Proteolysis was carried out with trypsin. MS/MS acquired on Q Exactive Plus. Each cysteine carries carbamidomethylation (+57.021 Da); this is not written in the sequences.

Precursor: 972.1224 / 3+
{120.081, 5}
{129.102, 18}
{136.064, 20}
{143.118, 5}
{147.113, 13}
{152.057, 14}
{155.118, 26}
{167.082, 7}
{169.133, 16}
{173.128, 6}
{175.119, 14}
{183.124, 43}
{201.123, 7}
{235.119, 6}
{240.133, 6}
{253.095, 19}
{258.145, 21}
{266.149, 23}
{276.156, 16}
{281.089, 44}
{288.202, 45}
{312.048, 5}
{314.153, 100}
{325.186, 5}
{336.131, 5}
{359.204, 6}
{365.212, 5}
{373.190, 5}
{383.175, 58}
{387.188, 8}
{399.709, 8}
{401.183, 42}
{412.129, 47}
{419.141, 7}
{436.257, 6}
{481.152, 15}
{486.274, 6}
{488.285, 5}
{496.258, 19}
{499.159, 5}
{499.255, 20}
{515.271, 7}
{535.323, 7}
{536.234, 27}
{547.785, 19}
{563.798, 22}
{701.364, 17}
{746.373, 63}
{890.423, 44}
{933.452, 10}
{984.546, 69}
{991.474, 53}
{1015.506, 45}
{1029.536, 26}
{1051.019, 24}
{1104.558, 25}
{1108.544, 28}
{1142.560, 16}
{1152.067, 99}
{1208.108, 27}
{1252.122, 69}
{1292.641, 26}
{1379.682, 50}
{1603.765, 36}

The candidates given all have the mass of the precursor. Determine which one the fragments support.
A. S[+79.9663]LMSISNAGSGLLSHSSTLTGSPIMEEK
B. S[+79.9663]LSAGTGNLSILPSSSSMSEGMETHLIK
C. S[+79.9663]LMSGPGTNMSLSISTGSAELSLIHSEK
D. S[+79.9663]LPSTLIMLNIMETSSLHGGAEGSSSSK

Answer: A
Totals of matched b and y ions: 16 for A, 2 for B, 7 for C and 2 for D.

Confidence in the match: confident, 98%
Annotation: 147.113 -> y1; 276.156 -> y2; 536.234 -> y4; 746.373 -> y6; 890.423 -> y8; 991.474 -> y9; 1104.558 -> y10; 1292.641 -> y12; 1379.682 -> y13; 1603.765 -> y15; 1108.544 -> y22^2; 1152.067 -> y23^2; 1252.122 -> y25^2; 281.089 -> b2; 412.129 -> b3; 499.159 -> b4; 129.102 -> y1-H2O; 258.145 -> y2-H2O; 387.188 -> y3-H2O; 314.153 -> b3-H3PO4; 401.183 -> b4-H3PO4; 481.152 -> b4-H2O; 253.095 -> a2; 173.128 -> internal SI-CO; 201.123 -> internal SI